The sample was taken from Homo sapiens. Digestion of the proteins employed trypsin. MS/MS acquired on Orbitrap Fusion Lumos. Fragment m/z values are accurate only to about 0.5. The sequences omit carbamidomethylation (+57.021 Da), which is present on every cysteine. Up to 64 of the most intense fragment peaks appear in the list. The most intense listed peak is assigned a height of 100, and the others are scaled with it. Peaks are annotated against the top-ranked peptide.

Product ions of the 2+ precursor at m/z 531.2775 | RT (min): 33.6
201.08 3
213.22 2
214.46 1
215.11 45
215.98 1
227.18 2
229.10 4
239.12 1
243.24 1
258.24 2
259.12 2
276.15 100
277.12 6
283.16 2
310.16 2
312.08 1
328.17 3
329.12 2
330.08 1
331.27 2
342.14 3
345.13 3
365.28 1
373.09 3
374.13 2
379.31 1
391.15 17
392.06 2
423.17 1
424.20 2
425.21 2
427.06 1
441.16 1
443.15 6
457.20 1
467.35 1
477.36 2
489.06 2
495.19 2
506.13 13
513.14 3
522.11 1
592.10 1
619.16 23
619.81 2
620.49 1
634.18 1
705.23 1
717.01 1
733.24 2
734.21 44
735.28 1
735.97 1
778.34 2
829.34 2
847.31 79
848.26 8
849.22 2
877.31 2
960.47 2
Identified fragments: 276.15 -> y2; 847.31 -> y7; 215.11 -> b2; 734.21 -> y6; 619.16 -> y5; 391.15 -> y3; 506.13 -> y4; 848.26 -> y7+i; 443.15 -> b4; 328.17 -> b3; 373.09 -> y3-18; 425.21 -> b4-18; 392.06 -> y3+i; 735.28 -> y6+i
Proposed peptides:
* TLLDIDN[Deamidated]TR (confidence 90%)
PTMs: deamidation on N7
Molecular formula: C44H76N12O18
Calculated mass: 1060.5401 Da
Bond coverage: 6 of 8
Protein match: Keratin, type I cytoskeletal 9 (KRT9, P35527)
Position in protein: 225-233
Organism: Homo sapiens
Neutral mass: 1060.540 Da